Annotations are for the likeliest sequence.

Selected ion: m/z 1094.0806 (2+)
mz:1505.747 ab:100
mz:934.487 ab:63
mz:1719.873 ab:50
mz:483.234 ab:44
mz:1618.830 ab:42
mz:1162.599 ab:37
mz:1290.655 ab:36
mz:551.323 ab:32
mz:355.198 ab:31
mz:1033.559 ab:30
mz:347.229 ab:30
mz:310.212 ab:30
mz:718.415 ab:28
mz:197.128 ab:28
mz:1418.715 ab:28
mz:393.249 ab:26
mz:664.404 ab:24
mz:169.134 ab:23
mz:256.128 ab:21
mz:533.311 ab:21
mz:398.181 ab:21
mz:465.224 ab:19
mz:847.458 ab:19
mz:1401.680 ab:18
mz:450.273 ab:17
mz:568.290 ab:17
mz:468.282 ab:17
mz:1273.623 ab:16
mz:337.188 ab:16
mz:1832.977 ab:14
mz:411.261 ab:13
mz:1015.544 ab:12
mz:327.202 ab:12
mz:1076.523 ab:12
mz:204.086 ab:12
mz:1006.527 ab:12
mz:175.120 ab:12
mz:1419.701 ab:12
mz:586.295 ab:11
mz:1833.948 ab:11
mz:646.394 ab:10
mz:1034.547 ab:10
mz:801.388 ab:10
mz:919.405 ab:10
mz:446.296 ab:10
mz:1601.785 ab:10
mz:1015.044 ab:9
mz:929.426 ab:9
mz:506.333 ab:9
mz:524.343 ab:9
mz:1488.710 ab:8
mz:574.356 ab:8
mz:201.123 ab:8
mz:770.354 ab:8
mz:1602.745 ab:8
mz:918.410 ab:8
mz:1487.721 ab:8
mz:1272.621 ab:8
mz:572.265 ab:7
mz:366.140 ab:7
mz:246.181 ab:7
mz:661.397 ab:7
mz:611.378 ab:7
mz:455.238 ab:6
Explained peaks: {"246.181": "y(2) +VK", "347.229": "y(3) +T", "446.296": "y(4) +V", "574.356": "y(5) +Q", "718.415": "y(7) +GS", "847.458": "y(8) +E", "934.487": "y(9) +S", "1033.559": "y(10) +V", "1162.599": "y(11) +E", "1290.655": "y(12) +Q", "1418.715": "y(13) +Q", "1505.747": "y(14) +S", "1618.830": "y(15) +L", "1719.873": "y(16) +T", "1832.977": "y(17) +L", "1015.044": "y(19)++ +PV", "256.128": "b(3) +SAP", "355.198": "b(4) +V", "468.282": "b(5) +L", "1015.544": "y(10)-H2O", "1273.623": "y(12)-NH3", "1401.680": "y(13)-NH3", "1487.721": "y(14)-H2O", "1488.710": "y(14)-NH3", "1006.527": "y(19)-NH3++", "337.188": "b(4)-H2O", "450.273": "b(5)-H2O", "551.323": "b(6)-H2O", "664.404": "b(7)-H2O", "327.202": "a(4)", "169.134": "PV-CO internal", "197.128": "PV internal", "201.123": "LS internal", "310.212": "PVL internal", "411.261": "PVLT internal", "524.343": "PVLTL internal", "611.378": "PVLTLS internal"}
Possible sequences: {"SAPVLTLSQQEVSEGSQVTVK": "firm, 99%"}
Molecular formula: C93H159N25O35
Explained intensity: 72%
Bond coverage: 17 of 20
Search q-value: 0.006
Protein's organism: Cricetulus griseus
Residues the ladder does not order: S1-A2, G15-S16, V20-K21

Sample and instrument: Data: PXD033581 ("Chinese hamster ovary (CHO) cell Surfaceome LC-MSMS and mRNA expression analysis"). The biological material was derived from Cricetulus griseus. Sample details: strain: CHO cells; material: cells; extract: cell surface capture N-glycopeptides (biotin hydrazide, streptavidin, PNGaseF release). The protease used was trypsin. Acquired on Q Exactive HF-X.